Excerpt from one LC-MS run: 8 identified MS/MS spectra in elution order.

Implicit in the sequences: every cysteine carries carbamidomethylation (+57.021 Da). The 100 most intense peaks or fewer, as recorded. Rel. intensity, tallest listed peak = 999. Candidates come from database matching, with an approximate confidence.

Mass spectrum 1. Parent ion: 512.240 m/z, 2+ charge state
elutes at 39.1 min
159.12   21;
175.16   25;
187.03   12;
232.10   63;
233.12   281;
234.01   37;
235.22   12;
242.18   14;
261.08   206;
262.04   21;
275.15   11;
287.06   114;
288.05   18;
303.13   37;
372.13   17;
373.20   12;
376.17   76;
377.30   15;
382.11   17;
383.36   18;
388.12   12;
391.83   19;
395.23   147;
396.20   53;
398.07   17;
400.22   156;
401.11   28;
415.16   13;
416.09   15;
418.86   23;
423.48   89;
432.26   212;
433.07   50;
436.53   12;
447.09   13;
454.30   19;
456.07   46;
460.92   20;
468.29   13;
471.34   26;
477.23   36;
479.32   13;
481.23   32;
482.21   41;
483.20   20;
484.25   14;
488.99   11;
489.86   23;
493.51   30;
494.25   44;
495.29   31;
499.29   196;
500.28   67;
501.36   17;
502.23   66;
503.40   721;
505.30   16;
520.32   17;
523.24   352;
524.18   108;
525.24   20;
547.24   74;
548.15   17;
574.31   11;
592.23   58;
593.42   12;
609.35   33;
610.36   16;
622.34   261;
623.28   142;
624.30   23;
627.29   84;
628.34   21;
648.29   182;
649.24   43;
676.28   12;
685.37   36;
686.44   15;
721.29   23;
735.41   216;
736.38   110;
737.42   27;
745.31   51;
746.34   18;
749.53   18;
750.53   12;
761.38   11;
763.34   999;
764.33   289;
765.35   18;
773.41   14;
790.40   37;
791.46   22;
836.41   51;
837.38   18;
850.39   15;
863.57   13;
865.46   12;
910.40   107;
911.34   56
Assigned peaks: 763.34 is y7; 503.40 is p-H2O++; 764.33 is y7 M+1; 233.12 is a2; 432.26 is y4; 261.08 is b2; 648.29 is y6; 910.40 is y8; 376.17 is b3; 547.24 is y5; 592.23 is b5; 911.34 is y8 M+1; 745.31 is y7-H2O; 433.07 is y4 M+1; 649.24 is y6 M+1; 303.13 is y3; 477.23 is b4; 175.16 is y1; 721.29 is b6; 548.15 is y5 M+1; 377.30 is b3 M+1; 593.42 is b5 M+1
Best hit: IFDTDEGAR
Probability: 99%

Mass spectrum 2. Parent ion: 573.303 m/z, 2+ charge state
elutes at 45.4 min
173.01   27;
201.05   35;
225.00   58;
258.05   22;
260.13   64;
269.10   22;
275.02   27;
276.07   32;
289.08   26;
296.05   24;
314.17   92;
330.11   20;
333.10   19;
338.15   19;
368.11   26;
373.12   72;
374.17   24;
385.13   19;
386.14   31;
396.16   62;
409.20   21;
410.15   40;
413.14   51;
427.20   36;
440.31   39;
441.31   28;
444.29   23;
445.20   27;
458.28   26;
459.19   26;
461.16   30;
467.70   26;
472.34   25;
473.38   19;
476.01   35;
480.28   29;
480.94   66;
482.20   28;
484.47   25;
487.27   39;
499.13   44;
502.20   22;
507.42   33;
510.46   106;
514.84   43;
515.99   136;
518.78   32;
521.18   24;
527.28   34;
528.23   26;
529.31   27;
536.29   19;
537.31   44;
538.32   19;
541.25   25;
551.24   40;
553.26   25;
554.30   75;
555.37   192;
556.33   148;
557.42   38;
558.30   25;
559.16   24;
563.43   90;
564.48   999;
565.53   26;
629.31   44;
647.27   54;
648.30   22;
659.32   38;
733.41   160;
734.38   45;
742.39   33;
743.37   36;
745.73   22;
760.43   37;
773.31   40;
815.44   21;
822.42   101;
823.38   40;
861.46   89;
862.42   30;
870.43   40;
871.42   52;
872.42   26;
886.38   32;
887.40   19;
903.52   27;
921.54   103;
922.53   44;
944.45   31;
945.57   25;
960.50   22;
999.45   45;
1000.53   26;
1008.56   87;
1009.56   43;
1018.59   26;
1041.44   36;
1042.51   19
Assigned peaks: 564.48 is p-H2O++; 921.54 is y8; 822.42 is y7; 1008.56 is y9; 373.12 is y3; 260.13 is y2; 225.00 is b2; 999.45 is b9; 922.53 is y8 M+1; 1009.56 is y9 M+1; 773.31 is b7; 823.38 is y7 M+1; 487.27 is b4; 659.32 is y6; 886.38 is b8; 903.52 is y8-H2O; 1000.53 is b9 M+1; 459.19 is a4; 374.17 is y3 M+1; 296.05 is a3; 887.40 is b8 M+1
Best hit: HSVYGNDILK
Probability: 99%

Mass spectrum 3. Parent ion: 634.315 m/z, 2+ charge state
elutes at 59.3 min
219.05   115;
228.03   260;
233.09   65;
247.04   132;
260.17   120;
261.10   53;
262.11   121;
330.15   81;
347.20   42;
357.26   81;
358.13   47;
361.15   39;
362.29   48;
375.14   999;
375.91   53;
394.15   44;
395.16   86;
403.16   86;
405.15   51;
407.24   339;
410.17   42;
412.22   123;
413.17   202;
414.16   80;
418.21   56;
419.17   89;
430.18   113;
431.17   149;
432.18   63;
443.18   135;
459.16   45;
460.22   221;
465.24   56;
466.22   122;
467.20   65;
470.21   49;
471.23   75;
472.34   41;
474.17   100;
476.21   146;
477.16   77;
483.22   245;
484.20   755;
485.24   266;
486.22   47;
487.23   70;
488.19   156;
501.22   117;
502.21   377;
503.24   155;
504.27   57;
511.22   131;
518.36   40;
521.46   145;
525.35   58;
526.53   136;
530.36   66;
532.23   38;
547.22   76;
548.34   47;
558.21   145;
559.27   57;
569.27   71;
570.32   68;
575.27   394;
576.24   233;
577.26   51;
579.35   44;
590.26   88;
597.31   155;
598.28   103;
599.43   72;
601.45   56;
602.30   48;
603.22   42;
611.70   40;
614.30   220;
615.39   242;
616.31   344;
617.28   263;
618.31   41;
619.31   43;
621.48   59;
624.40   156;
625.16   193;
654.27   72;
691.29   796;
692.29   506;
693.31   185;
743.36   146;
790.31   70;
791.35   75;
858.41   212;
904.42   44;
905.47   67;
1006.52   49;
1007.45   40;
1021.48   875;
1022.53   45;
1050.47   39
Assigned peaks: 1021.48 is y9; 614.30 is y6; 858.41 is y8; 625.16 is p-H2O++; 597.31 is y6-NH3; 743.36 is y7; 247.04 is b2; 511.22 is y9++; 219.05 is a2; 654.27 is b5; 525.35 is b4; 410.17 is b3; 1050.47 is b9
Best hit: FVYDEPAEVAK
Probability: 90%

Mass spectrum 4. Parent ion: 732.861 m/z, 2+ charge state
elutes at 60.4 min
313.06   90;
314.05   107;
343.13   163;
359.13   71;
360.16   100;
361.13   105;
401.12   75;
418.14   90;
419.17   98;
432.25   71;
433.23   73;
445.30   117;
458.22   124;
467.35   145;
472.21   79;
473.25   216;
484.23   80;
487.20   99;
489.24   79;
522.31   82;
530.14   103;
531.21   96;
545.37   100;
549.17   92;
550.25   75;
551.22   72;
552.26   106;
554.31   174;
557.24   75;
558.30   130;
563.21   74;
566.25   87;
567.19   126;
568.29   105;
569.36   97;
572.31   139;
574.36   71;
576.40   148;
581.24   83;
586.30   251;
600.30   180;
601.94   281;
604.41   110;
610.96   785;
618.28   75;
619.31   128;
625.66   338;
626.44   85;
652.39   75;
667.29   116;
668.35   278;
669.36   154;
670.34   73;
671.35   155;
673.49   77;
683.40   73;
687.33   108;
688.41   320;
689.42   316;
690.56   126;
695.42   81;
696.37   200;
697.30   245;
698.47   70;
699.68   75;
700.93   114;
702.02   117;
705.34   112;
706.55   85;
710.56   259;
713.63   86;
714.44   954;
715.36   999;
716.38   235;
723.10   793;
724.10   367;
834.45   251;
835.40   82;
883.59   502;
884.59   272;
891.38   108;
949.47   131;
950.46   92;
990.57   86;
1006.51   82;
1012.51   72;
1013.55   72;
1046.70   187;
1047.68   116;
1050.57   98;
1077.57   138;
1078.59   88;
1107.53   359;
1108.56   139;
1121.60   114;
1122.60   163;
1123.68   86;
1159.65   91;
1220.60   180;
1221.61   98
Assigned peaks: 610.96 is y10++; 1107.53 is y9; 688.41 is y5-NH3; 834.45 is y6; 1220.60 is y10; 343.13 is y2-H2O; 576.40 is y4; 1108.56 is y9 M+1; 949.47 is y7; 558.30 is y4-H2O; 705.34 is y5; 687.33 is y5-H2O; 361.13 is y2; 1221.61 is y10 M+1; 1050.57 is y8; 950.46 is y7 M+1; 835.40 is y6 M+1; 472.21 is y3-NH3; 489.24 is y3
Best hit: MIIGTDEESKWR
Probability: 99%

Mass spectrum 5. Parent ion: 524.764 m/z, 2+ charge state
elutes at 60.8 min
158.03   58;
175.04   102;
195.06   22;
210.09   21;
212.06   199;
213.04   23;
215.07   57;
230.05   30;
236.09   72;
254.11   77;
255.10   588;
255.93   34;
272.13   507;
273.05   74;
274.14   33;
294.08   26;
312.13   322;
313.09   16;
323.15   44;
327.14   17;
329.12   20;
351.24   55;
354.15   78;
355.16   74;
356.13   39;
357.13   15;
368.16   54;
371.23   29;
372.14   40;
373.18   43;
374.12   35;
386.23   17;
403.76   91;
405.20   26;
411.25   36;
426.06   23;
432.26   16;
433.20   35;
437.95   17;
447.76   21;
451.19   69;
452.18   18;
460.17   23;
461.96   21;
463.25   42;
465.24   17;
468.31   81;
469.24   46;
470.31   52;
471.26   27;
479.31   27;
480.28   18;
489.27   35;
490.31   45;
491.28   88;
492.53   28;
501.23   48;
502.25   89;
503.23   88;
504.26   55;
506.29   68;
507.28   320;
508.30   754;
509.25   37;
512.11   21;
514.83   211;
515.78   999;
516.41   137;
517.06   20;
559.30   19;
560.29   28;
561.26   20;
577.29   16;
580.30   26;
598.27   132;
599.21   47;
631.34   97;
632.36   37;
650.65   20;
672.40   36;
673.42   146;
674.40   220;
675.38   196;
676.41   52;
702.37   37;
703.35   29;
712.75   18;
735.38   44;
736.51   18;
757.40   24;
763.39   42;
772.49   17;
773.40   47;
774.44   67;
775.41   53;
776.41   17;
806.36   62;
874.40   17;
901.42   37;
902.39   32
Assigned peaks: 515.78 is p-H2O++; 598.27 is y4 or b5; 175.04 is y1; 403.76 is y6++; 806.36 is y6; 215.07 is a2; 735.38 is y5; 901.42 is y7-H2O; 736.51 is y5 M+1; 874.40 is b7
Best hit: EIAHFFER
Probability: 98%

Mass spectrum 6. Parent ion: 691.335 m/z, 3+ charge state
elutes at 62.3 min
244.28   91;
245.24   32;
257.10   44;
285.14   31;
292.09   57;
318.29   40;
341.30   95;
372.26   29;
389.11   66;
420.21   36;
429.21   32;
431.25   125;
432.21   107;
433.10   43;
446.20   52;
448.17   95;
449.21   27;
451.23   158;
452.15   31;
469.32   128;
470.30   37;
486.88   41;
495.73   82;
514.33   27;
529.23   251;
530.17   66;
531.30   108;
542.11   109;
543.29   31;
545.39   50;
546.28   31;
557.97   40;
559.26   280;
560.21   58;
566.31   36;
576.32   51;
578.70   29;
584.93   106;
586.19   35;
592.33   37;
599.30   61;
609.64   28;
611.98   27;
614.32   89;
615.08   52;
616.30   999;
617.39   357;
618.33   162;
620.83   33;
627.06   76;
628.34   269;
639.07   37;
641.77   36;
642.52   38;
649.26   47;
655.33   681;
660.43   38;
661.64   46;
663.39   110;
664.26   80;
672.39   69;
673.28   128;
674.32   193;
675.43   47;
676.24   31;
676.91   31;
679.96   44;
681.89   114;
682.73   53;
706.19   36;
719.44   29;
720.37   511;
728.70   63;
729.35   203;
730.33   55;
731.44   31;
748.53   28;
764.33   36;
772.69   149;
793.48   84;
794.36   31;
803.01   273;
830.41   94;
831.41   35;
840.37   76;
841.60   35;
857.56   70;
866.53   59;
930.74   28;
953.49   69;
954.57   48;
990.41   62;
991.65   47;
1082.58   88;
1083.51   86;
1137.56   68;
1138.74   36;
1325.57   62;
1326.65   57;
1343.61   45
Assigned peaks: 616.30 is y6; 617.39 is y6 M+1; 529.23 is y5; 729.35 is y7; 451.23 is b4-H2O; 772.69 is b13++; 469.32 is b4; 663.39 is b11-H2O++ or b6-NH3; 542.11 is b9++; 432.21 is y4; 341.30 is b3; 830.41 is y8; 1082.58 is b9; 793.48 is y14-H2O++; 495.73 is y9++; 840.37 is b7; 953.49 is b8; 530.17 is y5 M+1; 990.41 is y9; 1325.57 is b11-H2O; 599.30 is y6-NH3; 866.53 is y15++; 1326.65 is b11-H2O M+1; 730.33 is y7 M+1; 1343.61 is b11; 433.10 is y4 M+1; 318.29 is y3; 470.30 is b4 M+1; 566.31 is b5; 831.41 is y8 M+1; 452.15 is b4-H2O M+1
Best hit: VIQQPNCLECTISPNGNK
Probability: 99%

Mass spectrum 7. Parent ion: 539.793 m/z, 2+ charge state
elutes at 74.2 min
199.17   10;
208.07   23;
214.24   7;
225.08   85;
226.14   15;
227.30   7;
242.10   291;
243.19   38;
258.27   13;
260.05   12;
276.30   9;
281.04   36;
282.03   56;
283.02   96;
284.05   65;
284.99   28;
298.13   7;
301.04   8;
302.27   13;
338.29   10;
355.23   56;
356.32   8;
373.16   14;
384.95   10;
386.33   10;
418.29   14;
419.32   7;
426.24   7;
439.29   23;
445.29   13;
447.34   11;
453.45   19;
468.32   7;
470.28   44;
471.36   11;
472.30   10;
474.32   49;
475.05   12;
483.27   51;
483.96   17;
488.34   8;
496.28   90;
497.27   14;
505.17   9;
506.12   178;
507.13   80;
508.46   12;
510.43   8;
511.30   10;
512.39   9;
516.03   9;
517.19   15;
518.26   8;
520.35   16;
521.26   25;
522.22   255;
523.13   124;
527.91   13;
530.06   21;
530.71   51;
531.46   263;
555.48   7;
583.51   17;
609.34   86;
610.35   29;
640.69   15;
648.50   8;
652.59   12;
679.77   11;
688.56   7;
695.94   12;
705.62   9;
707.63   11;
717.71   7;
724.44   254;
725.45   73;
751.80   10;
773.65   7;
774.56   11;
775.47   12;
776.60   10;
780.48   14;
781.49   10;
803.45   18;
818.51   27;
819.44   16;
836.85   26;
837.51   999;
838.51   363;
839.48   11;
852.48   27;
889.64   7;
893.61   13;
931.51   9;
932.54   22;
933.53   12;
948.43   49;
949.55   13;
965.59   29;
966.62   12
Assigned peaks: 837.51 is y7; 838.51 is y7 M+1; 242.10 is b2; 724.44 is y6; 496.28 is y4; 609.34 is y5; 225.08 is b2-NH3; 725.45 is y6 M+1; 355.23 is b3; 483.27 is y8++; 948.43 is y8-NH3; 474.32 is y8-H2O++; 470.28 is b4; 965.59 is y8; 610.35 is y5 M+1; 439.29 is y3; 932.54 is b8; 497.27 is y4 M+1; 949.55 is y8-NH3 M+1; 966.62 is y8 M+1; 933.53 is b8 M+1; 471.36 is b4 M+1; 356.32 is b3 M+1
Best hit: LQLDLGYEK
Probability: 99%

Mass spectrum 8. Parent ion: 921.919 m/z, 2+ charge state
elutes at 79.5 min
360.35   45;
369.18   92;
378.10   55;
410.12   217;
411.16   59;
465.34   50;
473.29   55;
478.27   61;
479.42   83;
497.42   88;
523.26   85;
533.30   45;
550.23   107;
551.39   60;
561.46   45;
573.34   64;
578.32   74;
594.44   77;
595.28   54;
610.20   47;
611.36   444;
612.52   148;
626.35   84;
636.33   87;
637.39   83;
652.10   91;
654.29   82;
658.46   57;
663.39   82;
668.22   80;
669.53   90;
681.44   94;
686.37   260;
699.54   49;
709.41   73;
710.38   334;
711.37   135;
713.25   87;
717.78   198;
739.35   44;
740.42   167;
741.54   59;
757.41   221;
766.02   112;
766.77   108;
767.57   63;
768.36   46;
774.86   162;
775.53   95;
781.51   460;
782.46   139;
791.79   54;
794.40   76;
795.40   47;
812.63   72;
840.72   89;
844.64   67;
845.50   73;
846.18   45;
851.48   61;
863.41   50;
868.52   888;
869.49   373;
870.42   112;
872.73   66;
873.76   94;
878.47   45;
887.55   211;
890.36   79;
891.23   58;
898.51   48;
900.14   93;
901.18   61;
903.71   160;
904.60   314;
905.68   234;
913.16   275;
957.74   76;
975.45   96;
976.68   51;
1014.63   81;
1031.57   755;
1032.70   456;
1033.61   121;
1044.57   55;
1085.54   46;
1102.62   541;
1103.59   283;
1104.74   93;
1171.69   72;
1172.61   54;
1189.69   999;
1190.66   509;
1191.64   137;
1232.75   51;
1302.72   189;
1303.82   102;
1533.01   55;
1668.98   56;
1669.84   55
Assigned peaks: 1189.69 is y11; 868.52 is y8; 1031.57 is y9; 1102.62 is y10; 1190.66 is y11 M+1; 781.51 is y7; 1032.70 is y9 M+1; 611.36 is y5; 869.49 is y8 M+1; 710.38 is y6; 1103.59 is y10 M+1; 913.16 is p-H2O++; 410.12 is b3; 1302.72 is y12; 774.86 is y14++; 612.52 is y5 M+1; 782.46 is y7 M+1; 711.37 is y6 M+1; 766.02 is y14-H2O++; 1303.82 is y12 M+1; 975.45 is b8; 369.18 is y3; 652.10 is y12++; 840.72 is y15++; 497.42 is y4; 636.33 is b5-H2O; 523.26 is b4-H2O; 626.35 is a5; 654.29 is b5; 1014.63 is y9-NH3; 794.40 is b7-H2O; 1171.69 is y11-H2O; 851.48 is y8-NH3; 411.16 is b3 M+1; 1044.57 is b9-H2O; 1085.54 is y10-NH3
Best hit: YMDMLSAYSAVNQGHR
Probability: 99%

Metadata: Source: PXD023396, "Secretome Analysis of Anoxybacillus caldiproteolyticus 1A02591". This sample is of Thermaerobacillus caldiproteolyticus origin. Sample details: strain: 1A02591; material: culture supernatant (secretome); medium: casein medium (0.3% casein, 0.2% yeast extract, artificial seawater, pH 7.5); time: 12 h growth at 55°C; extract: TCA/acetone precipitated proteins, trypsin digest; genome: JAEILW000000000. The peptides come from proteins digested with trypsin. Fragmentation: CID; instrument: LTQ Orbitrap Elite. Fragment masses are of low resolution, good to about 0.5 m/z.